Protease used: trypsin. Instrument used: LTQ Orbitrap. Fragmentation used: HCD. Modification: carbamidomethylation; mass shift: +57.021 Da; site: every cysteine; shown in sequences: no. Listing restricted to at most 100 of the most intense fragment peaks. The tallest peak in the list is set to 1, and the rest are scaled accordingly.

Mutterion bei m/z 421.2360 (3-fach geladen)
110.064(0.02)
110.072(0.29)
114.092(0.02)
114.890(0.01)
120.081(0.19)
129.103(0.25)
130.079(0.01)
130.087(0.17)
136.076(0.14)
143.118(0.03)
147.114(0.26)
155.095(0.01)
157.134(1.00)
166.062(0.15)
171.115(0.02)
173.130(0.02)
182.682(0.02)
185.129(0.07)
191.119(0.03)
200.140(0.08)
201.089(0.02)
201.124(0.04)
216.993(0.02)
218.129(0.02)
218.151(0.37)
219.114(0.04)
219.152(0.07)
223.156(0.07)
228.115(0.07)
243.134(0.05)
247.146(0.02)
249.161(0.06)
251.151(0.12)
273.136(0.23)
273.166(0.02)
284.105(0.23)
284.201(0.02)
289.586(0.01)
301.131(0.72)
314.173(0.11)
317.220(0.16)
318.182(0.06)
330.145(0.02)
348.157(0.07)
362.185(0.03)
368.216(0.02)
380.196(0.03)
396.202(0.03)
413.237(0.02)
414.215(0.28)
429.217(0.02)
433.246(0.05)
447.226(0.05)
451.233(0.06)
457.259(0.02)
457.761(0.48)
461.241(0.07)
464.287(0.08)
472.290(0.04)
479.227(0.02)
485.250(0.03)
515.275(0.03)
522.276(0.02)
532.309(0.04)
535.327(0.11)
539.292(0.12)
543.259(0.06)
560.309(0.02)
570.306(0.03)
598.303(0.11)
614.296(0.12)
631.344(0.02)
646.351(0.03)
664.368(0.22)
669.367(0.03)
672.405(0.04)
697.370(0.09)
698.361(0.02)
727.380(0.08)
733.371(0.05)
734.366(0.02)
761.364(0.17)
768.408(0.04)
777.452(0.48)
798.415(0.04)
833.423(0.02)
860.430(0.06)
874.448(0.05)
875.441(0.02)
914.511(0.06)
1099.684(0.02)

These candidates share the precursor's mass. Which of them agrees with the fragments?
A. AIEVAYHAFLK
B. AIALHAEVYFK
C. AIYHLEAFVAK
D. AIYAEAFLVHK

Selected: C, AIYHLEAFVAK. b and y ions matched in the spectrum: 5 for A, 4 for B, 14 for C and 5 for D.

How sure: almost certain, 99%
Fragment assignments: 157.134 a2 | 301.131 YH internal | 777.452 y7 | 457.761 y8²⁺ | 218.151 y2 | 110.072 immonium H | 414.215 IYH internal | 147.114 y1 | 129.103 y1-H2O | 273.136 YH-CO internal | 664.368 y6 | 120.081 immonium F | 130.087 y1-NH3 | 317.220 y3 | 136.076 immonium Y | 539.292 y9²⁺ | 251.151 HL internal | 314.173 LEA internal | 535.327 y5 | 200.140 y2-H2O | 727.380 b6 | 464.287 y4 | 223.156 HL-CO internal | 219.152 FV-CO internal | 348.157 EAF internal | 185.129 b2 | 461.241 LEAF internal | 543.259 YHLE internal | 318.182 AFV internal | 914.511 y8 | 451.233 HLEA internal | 243.134 LE internal | 447.226 EAFV internal | 201.124 y2-NH3 | 798.415 b7 | 219.114 AF internal | 362.185 HLE-H2O internal | 380.196 HLE internal | 191.119 AF-CO internal | 485.250 b4 | 143.118 VA-CO internal | 646.351 y6-H2O | 171.115 VA internal | 201.089 EA internal | 330.145 EAF-H2O internal | 247.146 FV internal | 457.259 a4